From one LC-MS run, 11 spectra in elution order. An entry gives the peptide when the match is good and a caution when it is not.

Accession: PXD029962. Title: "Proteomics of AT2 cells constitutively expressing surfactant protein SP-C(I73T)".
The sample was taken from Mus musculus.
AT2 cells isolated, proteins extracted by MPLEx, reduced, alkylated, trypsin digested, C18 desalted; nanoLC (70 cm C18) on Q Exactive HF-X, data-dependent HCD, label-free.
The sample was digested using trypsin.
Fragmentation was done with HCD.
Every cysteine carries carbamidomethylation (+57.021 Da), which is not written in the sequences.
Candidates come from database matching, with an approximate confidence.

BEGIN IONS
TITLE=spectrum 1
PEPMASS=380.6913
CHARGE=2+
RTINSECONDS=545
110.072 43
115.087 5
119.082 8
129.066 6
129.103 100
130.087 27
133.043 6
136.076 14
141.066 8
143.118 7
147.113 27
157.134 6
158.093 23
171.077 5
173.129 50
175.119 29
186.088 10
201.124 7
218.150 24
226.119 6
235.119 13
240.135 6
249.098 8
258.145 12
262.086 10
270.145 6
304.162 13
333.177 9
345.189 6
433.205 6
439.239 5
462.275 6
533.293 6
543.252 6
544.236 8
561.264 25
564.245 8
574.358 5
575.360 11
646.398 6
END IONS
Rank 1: unknown
Observed mass: 759.368 Da

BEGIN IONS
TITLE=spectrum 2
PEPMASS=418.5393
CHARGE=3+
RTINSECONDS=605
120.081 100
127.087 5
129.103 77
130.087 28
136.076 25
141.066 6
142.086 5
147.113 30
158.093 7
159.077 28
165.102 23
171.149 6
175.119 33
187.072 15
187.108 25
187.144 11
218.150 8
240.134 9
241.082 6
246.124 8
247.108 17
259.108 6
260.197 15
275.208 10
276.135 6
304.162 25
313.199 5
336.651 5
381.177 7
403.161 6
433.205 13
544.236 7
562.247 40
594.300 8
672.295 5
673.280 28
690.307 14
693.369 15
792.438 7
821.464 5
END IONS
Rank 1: unassigned
Observed mass: 1252.596 Da

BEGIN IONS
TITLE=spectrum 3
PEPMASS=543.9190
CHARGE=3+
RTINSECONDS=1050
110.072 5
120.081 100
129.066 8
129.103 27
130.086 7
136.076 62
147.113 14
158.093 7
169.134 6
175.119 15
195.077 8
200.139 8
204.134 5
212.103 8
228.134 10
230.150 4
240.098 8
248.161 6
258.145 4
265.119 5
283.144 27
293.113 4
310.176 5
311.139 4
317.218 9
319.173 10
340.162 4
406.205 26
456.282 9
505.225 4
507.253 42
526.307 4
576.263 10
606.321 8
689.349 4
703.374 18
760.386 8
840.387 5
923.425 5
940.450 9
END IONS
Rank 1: none found
Observed mass: 1628.735 Da

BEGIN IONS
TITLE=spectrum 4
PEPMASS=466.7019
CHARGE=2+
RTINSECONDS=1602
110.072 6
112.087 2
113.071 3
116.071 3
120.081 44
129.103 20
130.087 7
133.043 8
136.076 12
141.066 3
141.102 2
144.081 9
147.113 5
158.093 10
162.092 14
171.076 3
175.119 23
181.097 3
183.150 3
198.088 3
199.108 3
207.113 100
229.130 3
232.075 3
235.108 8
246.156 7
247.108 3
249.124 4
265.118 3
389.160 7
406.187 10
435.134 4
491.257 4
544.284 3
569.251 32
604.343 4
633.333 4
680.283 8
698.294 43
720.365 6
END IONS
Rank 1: SFEYCAR [fairly high]
Monoisotopic mass: 931.3858 Da
Matched intensity: 73%
Observed mass: 931.389 Da
Identified fragments:
m/z 112.087: R-17 immonium
m/z 120.081: F immonium
m/z 133.043: C(cam) immonium
m/z 136.076: Y immonium
m/z 158.093: y1-17
m/z 175.119: y1
m/z 207.113: a2
m/z 229.130: y2-17
m/z 232.075: internal CA
m/z 235.108: b2
m/z 246.156: y2
m/z 389.160: y3-17
m/z 406.187: y3
m/z 569.251: y4
m/z 680.283: y5-18
m/z 698.294: y5

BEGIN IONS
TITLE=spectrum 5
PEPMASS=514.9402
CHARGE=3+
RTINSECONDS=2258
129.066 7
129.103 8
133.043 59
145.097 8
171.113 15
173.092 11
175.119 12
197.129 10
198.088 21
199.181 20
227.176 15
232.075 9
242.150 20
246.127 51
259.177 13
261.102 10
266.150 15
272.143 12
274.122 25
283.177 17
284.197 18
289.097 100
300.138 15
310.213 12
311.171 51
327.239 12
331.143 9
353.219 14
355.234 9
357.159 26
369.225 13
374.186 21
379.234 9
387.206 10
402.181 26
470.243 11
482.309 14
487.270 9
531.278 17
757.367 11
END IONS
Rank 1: SKGPATVEELPSEAK [low] or IQQKQQEEERAR [very low]
Observed mass: 1541.799 Da
Identified fragments (best match):
m/z 129.103: y1-18
m/z 387.206: y7^2
m/z 531.278: y5

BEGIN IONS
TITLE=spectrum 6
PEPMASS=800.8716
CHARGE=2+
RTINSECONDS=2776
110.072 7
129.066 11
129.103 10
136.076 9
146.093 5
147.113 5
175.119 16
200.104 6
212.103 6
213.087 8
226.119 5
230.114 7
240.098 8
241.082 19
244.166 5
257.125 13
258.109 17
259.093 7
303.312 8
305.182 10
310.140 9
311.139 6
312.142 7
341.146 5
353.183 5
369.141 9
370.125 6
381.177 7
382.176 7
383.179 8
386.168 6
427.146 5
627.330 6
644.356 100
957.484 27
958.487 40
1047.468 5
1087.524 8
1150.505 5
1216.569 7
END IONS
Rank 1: GAQEEEPTDPQLMR [fairly high]
Monoisotopic mass: 1599.7199 Da
Matched intensity: 59%
Observed mass: 1599.729 Da
Identified fragments:
m/z 129.066: b2
m/z 175.119: y1
m/z 200.104: internal AQ
m/z 213.087: internal DP
m/z 226.119: internal PQ
m/z 230.114: internal QE-28
m/z 240.098: b3-17
m/z 241.082: internal EE-18
m/z 257.125: b3
m/z 258.109: internal QE
m/z 259.093: internal EE
m/z 341.146: internal DPQ
m/z 369.141: b4-17
m/z 386.168: b4
m/z 627.330: y5-17
m/z 644.356: y5
m/z 957.484: y8

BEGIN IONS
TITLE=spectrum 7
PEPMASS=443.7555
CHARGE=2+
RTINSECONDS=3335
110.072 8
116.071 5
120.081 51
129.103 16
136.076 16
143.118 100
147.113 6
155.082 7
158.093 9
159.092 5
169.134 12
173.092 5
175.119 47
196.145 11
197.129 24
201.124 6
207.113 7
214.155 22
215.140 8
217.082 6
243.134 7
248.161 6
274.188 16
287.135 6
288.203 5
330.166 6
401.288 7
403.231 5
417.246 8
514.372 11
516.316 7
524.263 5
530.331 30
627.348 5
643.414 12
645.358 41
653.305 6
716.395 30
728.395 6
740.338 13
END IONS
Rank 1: QLELEVR [fairly high]
Monoisotopic mass: 885.4920 Da
Matched intensity: 25%
Observed mass: 885.496 Da
Identified fragments:
m/z 158.093: y1-17
m/z 175.119: y1
m/z 214.155: a2
m/z 274.188: y2
m/z 403.231: y3
m/z 516.316: y4
m/z 627.348: y5-18
m/z 645.358: y5

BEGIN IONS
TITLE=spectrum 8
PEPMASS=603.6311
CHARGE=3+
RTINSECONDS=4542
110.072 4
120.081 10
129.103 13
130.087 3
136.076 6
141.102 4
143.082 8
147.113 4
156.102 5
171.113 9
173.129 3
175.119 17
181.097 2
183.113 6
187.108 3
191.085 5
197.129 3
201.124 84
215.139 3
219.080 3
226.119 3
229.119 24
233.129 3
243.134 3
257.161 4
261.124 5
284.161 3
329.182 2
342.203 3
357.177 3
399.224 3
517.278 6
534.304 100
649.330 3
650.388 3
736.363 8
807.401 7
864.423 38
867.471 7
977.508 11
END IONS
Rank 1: none found
Observed mass: 1807.871 Da
Several fragments fit a peptide of similar m/z: DILGASDPYVR (2+, m/z 603.31): y1 175.119, b2 229.119, b3 342.203, b4 399.224, y4 534.304, y5 649.330, y6 736.363, y7 807.401, y8 864.423, y9 977.508

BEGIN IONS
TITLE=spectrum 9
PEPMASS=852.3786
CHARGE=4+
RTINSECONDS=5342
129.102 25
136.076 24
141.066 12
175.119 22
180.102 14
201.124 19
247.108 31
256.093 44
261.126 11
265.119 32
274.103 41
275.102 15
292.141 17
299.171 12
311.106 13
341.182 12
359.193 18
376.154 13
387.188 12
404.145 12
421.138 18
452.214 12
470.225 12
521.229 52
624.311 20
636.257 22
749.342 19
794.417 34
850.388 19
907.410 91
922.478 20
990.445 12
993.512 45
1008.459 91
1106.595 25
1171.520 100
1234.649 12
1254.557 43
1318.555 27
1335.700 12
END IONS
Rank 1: unidentified
Observed mass: 3405.485 Da
Several fragments fit a peptide of similar m/z: GLQATQLAQGLGYTGAR (2+, m/z 852.96): y1 175.119, b3 299.171, y6 624.311, y8 794.417, y9 922.478, y10 993.512, y11 1106.595, y12 1234.649, y13 1335.700

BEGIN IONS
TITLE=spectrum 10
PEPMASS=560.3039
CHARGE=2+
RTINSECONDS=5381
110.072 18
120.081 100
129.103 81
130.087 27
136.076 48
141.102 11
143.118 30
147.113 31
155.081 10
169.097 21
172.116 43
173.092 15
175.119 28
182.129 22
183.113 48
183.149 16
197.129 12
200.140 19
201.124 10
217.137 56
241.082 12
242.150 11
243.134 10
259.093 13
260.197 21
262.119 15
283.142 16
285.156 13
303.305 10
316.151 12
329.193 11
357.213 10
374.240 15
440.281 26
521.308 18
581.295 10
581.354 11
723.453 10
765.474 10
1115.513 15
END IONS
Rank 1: QVEEIFNLK [medium]
Observed mass: 1118.593 Da
Identified fragments:
m/z 120.081: F immonium
m/z 129.103: y1-18
m/z 130.087: y1-17
m/z 147.113: y1
m/z 200.140: a2
m/z 260.197: y2
m/z 357.213: y3-17
m/z 374.240: y3
m/z 521.308: y4
m/z 581.295: b5-18

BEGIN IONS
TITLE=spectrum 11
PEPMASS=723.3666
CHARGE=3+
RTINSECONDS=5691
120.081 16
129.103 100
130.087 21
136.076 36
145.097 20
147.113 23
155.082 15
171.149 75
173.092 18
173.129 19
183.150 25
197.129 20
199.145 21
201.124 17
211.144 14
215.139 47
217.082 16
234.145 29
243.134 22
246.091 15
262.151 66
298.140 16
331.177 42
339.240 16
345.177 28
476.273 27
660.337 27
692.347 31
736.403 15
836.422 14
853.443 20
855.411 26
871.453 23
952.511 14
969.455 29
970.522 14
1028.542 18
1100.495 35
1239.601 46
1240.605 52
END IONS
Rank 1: not identified
Observed mass: 2167.078 Da